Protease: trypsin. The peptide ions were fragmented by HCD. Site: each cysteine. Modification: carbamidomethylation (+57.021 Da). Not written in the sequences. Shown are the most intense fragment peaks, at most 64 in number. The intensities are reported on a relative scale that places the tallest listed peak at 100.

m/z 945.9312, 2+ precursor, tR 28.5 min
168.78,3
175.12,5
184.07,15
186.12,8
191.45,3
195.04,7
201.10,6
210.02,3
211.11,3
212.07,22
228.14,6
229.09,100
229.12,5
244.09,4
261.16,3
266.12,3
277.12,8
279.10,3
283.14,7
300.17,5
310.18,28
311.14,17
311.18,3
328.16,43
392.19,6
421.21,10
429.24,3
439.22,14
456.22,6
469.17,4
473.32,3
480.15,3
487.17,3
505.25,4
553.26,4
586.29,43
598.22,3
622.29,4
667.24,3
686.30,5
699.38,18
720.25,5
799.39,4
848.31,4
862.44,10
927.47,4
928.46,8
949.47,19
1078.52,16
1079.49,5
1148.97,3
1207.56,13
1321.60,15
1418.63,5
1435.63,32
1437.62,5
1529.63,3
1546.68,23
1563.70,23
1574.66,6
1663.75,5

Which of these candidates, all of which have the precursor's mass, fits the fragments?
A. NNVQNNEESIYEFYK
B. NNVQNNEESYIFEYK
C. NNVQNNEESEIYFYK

B, sequence NNVQNNEESYIFEYK.

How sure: secure
Assignments:
201.10	a2
212.07	b2-NH3
228.14	internal-VQ
229.09	b2
244.09	internal-NE
261.16	internal-IF
277.12	internal-FE
300.17	a3
310.18	y2
311.14	b3-NH3
328.16	b3
421.21	y3-H2O
439.22	y3
456.22	b4
586.29	y4
699.38	y5
862.44	y6
949.47	y7
1078.52	y8
1207.56	y9
1321.60	y10
1418.63	y11-NH3
1435.63	y11
1546.68	y12-NH3
1563.70	y12